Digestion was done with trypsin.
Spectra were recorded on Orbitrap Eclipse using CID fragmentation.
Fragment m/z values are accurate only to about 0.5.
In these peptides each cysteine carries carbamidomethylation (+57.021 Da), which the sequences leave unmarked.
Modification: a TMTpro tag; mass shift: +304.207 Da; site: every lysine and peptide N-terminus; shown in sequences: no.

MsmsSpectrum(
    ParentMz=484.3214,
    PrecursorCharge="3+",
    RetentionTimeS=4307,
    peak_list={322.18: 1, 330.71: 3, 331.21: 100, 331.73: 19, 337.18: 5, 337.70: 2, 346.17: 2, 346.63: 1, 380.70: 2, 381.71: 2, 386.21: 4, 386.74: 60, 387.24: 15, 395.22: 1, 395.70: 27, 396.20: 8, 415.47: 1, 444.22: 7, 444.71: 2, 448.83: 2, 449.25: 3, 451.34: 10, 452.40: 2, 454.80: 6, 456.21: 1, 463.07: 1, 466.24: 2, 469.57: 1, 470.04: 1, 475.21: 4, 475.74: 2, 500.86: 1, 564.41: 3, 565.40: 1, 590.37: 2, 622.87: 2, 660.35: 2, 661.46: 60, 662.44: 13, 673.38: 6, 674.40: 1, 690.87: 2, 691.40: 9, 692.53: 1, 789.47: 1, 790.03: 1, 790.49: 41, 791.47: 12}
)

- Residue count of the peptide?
  8 residues in total.

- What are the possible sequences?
  #1 SVVTVPLK (0.99)

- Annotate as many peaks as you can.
  331.21: y3^2+ | 337.18: b4-18^2+ | 346.17: b4^2+ | 380.70: y4^2+ | 386.74: b5-18^2+ | 395.70: b5^2+ | 444.22: b6^2+ | 451.34: y1 | 452.40: y1 iso1 | 564.41: y2 | 565.40: y2 iso1 | 661.46: y3 | 662.44: y3 iso1 | 673.38: b4-18 | 674.40: b4-18 iso1 | 691.40: b4 | 692.53: b4 iso1 | 790.49: b5 | 791.47: b5 iso1

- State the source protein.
  SpoIIE family protein phosphatase (J4032_08900, A0ABY3WGE1), residues 397 to 404; it is shared, with other genes numbering 1.

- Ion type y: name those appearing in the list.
  y1, y2, y3 and y4.

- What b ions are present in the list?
  b4, b5 and b6.

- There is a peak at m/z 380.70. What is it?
  That's y4^2+ at m/z 380.70, in other words the last 4 residues (VPLK), charge 2+.